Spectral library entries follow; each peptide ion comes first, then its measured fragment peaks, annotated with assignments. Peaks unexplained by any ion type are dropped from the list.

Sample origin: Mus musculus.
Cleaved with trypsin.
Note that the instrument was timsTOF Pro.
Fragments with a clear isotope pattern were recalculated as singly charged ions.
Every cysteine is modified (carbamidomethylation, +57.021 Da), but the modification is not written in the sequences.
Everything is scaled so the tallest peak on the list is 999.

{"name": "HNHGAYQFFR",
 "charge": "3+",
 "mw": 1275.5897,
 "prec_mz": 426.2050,
 "ms2": [[195.085, 49, "b3++"], [223.597, 58, "b4++"], [234.099, 18, "b2-H2O"], [235.080, 16, "b2-NH3"], [309.131, 47, "internal-NHG"], [322.187, 125, "y2"], [361.174, 56, "a3"], [389.167, 69, "b3"], [428.181, 51, "b4-H2O"], [429.163, 51, "b4-NH3"], [446.188, 114, "b4"], [469.255, 999, "y3"], [489.230, 92, "a5"], [500.203, 111, "b5-NH3"], [517.225, 382, "b5"], [580.287, 723, "y4-NH3"], [597.313, 643, "y4"], [652.291, 29, "a6"], [662.283, 36, "b6-H2O"], [680.289, 147, "b6"], [743.354, 74, "y5-NH3"], [760.378, 268, "y5"], [831.412, 73, "y6"], [888.436, 14, "y7"]]}
Match probability: 99%